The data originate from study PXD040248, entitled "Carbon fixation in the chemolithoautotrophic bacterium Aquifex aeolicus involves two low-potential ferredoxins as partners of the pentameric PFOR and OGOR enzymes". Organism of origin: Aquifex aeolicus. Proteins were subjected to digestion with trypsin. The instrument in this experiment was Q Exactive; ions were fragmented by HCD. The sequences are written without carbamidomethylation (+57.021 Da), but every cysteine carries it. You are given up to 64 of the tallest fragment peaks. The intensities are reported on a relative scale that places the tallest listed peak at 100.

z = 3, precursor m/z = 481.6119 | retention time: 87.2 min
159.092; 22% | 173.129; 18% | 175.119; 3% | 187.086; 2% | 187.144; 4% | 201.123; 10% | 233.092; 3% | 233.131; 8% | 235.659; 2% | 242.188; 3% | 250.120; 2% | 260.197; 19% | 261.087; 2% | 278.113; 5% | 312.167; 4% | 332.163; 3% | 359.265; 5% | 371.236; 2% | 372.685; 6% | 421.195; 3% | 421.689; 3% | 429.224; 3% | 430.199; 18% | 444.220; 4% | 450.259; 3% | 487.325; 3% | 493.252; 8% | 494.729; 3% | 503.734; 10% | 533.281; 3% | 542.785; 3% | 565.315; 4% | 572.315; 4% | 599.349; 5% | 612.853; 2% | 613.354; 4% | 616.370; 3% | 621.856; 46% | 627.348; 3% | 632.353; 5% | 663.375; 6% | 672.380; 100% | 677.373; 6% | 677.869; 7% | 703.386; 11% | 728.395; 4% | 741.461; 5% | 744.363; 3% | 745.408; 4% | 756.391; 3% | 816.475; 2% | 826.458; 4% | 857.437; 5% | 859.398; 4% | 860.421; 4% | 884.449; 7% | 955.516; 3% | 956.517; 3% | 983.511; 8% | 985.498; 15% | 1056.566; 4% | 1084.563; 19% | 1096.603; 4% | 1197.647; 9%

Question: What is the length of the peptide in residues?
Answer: 12 residues.

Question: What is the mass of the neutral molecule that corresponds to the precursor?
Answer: Multiplying (m/z − 1.00728) by 3 gives a neutral mass of 1441.814 Da.

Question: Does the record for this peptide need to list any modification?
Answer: No, nothing to report.

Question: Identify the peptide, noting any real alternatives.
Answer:
  VTIRIDEEQVLK (confident)

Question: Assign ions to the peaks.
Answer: a2 at 173.129, b2 at 201.123, b4²⁺ at 235.659, y2-H2O at 242.188, y2 at 260.197, y3 at 359.265, y4 at 487.325, b9²⁺ at 542.785, y9²⁺ at 565.315, y10-H2O²⁺ at 612.853, y10-H2O²⁺ isotope at 613.354, y5 at 616.370, y10²⁺ at 621.856, y11-H2O²⁺ at 663.375, y11²⁺ at 672.380, y6 at 745.408, y8-H2O at 955.516, y8-H2O isotope at 956.517, a9 at 1056.566, b9 at 1084.563